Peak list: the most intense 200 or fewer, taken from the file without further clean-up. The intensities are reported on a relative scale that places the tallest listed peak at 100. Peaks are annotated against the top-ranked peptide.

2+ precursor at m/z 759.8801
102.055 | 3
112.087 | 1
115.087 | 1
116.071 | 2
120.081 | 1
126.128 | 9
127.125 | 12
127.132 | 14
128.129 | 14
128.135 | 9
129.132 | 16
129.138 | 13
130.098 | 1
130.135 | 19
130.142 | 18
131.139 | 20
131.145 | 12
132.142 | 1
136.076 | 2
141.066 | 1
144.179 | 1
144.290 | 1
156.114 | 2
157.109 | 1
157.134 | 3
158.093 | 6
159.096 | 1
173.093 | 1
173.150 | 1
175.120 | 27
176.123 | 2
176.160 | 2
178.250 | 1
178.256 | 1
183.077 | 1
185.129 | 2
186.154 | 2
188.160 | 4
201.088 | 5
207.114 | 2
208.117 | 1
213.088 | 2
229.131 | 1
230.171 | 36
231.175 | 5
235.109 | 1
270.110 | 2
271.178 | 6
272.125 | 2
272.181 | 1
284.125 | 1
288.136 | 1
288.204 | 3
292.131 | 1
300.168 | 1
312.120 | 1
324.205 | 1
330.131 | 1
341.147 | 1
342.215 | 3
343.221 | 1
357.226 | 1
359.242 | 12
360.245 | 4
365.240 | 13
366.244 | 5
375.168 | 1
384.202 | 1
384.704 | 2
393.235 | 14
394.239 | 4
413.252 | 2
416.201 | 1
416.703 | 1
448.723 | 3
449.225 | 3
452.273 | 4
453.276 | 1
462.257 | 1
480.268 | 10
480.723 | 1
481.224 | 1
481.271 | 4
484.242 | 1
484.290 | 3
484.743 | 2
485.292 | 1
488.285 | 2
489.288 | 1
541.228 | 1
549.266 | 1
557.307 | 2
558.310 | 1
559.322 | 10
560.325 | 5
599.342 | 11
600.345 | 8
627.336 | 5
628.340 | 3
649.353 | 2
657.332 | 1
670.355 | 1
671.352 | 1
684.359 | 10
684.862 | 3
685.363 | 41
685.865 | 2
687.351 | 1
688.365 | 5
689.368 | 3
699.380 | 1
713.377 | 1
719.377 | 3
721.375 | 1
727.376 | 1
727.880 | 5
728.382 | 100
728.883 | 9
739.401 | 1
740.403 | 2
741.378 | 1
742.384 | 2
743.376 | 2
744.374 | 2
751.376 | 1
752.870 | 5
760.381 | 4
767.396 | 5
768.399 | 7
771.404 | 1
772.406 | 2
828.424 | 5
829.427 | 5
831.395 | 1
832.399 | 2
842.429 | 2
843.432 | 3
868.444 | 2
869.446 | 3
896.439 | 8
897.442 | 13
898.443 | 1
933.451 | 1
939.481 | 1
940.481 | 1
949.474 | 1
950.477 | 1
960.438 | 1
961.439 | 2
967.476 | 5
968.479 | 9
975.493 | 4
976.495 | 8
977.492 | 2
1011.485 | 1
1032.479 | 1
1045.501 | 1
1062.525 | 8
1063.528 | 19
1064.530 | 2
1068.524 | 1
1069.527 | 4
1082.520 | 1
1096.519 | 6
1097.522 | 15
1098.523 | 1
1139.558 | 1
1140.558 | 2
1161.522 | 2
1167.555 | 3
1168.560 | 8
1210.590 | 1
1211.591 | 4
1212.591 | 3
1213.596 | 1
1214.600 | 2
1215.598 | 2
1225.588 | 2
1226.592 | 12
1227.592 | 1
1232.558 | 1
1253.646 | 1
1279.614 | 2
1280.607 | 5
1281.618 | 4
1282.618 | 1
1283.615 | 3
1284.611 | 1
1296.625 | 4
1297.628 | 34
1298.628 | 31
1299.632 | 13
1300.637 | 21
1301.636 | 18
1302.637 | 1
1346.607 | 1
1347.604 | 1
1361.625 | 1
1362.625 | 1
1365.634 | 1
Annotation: 102.06 (Imm-E), 112.09 (Imm-R-NH3), 120.08 (Imm-F), 126.13 (tag reporter), 127.13 (tag reporter), 127.13 (tag reporter), 128.13 (tag reporter), 128.14 (tag reporter), 129.13 (tag reporter), 129.14 (tag reporter), 130.14 (tag reporter), 130.14 (tag reporter), 131.14 (tag reporter), 131.15 (tag reporter), 132.14 (tag reporter 13C), 136.08 (Imm-Y), 157.11 (y1-H2O), 158.09 (y1-NH3), 159.10 (y1-NH3 13C), 175.12 (y1), 176.12 (y1 13C), 230.17 (whole tag), 231.18 (whole tag 13C), 271.18 (y2-NH3), 272.13 (internal AEA), 272.18 (y2-NH3 13C), 288.20 (y2), 292.13 (internal SFG), 312.12 (internal EAE-H2O), 330.13 (internal EAE), 342.22 (y3-NH3), 343.22 (y3-NH3 13C), 359.24 (y3), 360.25 (y3 13C), 365.24 (a1), 366.24 (a1 13C), 393.24 (b1), 394.24 (b1 13C), 452.27 (a2), 453.28 (a2 13C), 462.26 (b2-H2O), 480.27 (b2), 481.27 (b2 13C), 488.29 (y4), 489.29 (y4 13C), 559.32 (y5), 560.33 (y5 13C), 599.34 (a3), 600.35 (a3 13C), 627.34 (b3), 628.34 (b3 13C), 670.36 (y6-H2O), 684.36 (b4), 688.37 (y6), 689.37 (y6 13C), 727.88 (precursor-CH4SO 2+), 767.40 (b5-CH4SO), 771.40 (y7-CH4SO), 828.42 (y8-CH4SO), 831.40 (b5), 896.44 (b6-CH4SO), 960.44 (b6), 967.48 (b7-CH4SO), 975.49 (y9-CH4SO), 1062.53 (y10-CH4SO), 1096.52 (b8-CH4SO), 1167.56 (b9-CH4SO)
Peptide call: (tmt)-YSFGM(ox)EAEALR [99%]
PTMs: a TMT 6/10/11-plex tag on the N-terminus and oxidation on M5
Elemental formula: C64[13C]4H104N15[15N]O21S
Calculated mass: 1517.7387 Da
Error: +4.6 ppm
Share of listed intensity explained: 45%
Bonds covered: 10 of 10
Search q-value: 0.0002
Protein's organism: Desulfitobacterium hafniense
Measured neutral mass: 1517.746 Da
Residues the ladder does not order: none

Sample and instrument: The sample was sourced from Desulfitobacterium hafniense DCB-2. The sample: strain: DCB-2; material: cells; extract: OFF-Gel peptide fraction; fraction: 02. Protease used: trypsin. Acquisition details: instrument Orbitrap Fusion Lumos, fragmentation HCD.